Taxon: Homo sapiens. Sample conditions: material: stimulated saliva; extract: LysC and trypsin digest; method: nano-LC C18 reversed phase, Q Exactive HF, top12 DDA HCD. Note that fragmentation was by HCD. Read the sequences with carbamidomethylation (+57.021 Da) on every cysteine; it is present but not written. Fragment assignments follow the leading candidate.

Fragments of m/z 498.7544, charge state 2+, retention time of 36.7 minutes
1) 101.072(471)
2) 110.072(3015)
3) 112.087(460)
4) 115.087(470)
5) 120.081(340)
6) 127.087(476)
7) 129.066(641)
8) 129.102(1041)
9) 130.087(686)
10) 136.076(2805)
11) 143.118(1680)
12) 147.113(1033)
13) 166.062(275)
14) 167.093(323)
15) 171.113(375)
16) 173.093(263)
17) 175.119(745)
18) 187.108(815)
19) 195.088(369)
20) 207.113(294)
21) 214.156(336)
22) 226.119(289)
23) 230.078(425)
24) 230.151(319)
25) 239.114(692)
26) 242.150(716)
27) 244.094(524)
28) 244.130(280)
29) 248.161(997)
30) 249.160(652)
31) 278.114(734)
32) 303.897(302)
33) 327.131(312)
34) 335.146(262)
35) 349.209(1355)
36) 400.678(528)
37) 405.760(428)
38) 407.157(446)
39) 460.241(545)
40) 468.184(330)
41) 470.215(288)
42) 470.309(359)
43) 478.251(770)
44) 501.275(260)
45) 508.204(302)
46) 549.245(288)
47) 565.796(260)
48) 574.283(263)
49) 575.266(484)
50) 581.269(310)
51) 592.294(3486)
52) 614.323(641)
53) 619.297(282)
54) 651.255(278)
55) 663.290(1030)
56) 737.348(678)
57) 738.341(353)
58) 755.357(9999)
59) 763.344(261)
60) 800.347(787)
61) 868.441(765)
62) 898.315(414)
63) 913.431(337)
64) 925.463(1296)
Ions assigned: 147.113: y1 +K | 248.161: y2 +T | 349.209: y3 +T | 478.251: y4 +E | 592.294: y5 +N | 755.357: y6 +Y | 868.441: y7 +I | 925.463: y8 +G | 129.066: b2 +AG | 242.150: b3 +I | 129.102: y1-H2O | 130.087: y1-NH3 | 230.151: y2-H2O | 460.241: y4-H2O | 574.283: y5-H2O | 575.266: y5-NH3 | 737.348: y6-H2O | 101.072: a2 | 214.156: a3 | 143.118: GI-CO internal | 171.113: GI internal | 244.094: NE internal | 278.114: YN internal | 407.157: YNE internal | 508.204: YNET internal | 136.076: imm(Y)
Assignment: AGIYNETTK
Conf.: near certain
Mass error: +1.9 ppm
Matched intensity: 64%
From protein: Desmoplakin (DSP, P15924)
Species: Homo sapiens
Residues the ladder does not order: none